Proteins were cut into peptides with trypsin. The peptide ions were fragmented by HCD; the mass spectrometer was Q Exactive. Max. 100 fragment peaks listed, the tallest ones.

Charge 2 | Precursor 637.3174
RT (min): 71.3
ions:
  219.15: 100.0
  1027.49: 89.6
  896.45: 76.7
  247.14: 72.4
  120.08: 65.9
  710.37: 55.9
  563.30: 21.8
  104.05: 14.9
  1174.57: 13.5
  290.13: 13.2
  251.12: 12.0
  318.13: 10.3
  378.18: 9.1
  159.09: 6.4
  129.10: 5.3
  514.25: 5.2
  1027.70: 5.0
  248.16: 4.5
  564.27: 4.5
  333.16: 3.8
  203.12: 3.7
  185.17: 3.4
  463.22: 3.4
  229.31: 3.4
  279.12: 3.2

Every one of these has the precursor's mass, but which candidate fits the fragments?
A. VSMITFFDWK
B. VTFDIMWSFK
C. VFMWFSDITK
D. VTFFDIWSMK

Option C. b and y ions with a match: 1 for A, 2 for B, 8 for C and 1 for D.

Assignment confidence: 99%
Ion assignments:
  104.05 immonium M
  120.08 immonium F
  129.10 y1-H2O
  159.09 immonium W
  219.15 a2
  247.14 b2
  248.16 y2
  251.12 int(FM-CO)
  279.12 int(FM)
  290.13 int(MW-CO)
  318.13 int(MW)
  378.18 b3
  514.25 y8 2+
  563.30 y5
  710.37 y6
  896.45 y7
  1027.49 y8